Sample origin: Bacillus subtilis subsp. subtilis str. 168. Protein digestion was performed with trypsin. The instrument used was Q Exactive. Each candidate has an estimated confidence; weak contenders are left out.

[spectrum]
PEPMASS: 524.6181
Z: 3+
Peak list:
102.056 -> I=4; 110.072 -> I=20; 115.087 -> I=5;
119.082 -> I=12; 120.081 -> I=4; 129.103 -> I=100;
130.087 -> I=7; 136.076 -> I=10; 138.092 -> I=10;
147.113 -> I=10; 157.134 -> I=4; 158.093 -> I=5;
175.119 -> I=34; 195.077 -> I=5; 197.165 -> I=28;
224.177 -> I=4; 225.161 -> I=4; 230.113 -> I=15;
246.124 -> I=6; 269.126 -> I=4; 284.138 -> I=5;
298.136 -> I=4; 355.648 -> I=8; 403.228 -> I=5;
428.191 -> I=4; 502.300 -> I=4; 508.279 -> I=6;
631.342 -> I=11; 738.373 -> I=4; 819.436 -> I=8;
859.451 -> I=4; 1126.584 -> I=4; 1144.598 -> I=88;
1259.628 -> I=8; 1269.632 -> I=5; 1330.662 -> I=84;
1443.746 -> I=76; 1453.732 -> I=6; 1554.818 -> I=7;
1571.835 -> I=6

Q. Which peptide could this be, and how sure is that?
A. KIADERLDEVVER, almost certain, 99%

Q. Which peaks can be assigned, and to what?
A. 175.119 is y1, 403.228 is y3, 502.300 is y4, 631.342 is y5, 859.451 is y7, 508.279 is y8^2, 1144.598 is y9, 1259.628 is y10, 1330.662 is y11, 1443.746 is y12, 158.093 is y1-NH3, 1126.584 is y9-H2O, 224.177 is b2-H2O, 225.161 is b2-NH3, 1571.835 is precursor, 102.056 is E immonium

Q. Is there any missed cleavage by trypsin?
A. 2, located after K1 and R6.

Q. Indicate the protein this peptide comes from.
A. Uncharacterized ABC transporter ATP-binding protein YdbJ (ydbJ, P96605), residues 108 to 120.